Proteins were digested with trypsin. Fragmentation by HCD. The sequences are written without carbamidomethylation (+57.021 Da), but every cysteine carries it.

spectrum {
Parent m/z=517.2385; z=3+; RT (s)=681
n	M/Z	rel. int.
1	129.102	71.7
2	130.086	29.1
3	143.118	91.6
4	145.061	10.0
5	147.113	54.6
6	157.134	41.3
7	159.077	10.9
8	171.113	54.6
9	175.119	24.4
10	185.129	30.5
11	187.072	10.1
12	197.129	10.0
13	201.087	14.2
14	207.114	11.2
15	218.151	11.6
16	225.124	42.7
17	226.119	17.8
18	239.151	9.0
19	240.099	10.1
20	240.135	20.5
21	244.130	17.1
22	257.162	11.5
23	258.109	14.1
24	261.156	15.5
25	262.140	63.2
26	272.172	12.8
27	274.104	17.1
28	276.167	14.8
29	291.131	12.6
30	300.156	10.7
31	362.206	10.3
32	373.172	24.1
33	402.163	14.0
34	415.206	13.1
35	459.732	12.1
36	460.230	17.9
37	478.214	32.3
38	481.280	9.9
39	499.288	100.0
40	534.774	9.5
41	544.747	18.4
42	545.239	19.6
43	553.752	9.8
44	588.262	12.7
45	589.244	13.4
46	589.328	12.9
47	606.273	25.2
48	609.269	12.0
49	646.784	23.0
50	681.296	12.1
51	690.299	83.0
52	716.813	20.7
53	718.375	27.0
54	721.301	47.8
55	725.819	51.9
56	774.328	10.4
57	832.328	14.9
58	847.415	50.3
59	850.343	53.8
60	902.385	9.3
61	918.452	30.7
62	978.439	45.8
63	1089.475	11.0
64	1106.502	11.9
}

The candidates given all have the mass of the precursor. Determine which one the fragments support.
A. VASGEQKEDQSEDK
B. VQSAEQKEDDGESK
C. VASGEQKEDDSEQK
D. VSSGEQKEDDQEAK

A

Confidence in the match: 99%
Fragment annotation: 143.118 a2; 690.299 y12 2+; 129.102 y1-H2O; 262.140 y2; 147.113 y1; 171.113 b2; 850.343 y7; 725.819 y13 2+; 721.301 y6; 978.439 y8; 478.214 y4; 130.086 y1-NH3; 606.273 y5; 373.172 y3-H2O; 646.784 y11 2+; 716.813 y13-H2O 2+; 240.135 b3-H2O; 545.239 y9-NH3 2+; 544.747 y9-H2O 2+; 274.104 internal SGE; 244.130 y2-H2O; 832.328 y7-H2O; 258.109 internal EQ; 402.163 internal SGEQ; 589.244 y5-NH3; 415.206 b8 2+; 588.262 y5-H2O; 681.296 y12-H2O 2+; 609.269 y10-H2O 2+; 1106.502 y9; 257.162 internal QK; 1089.475 y9-NH3; 159.077 internal AS; 240.099 internal EQ-H2O; 187.072 internal GE; 145.061 internal SG; 553.752 y9 2+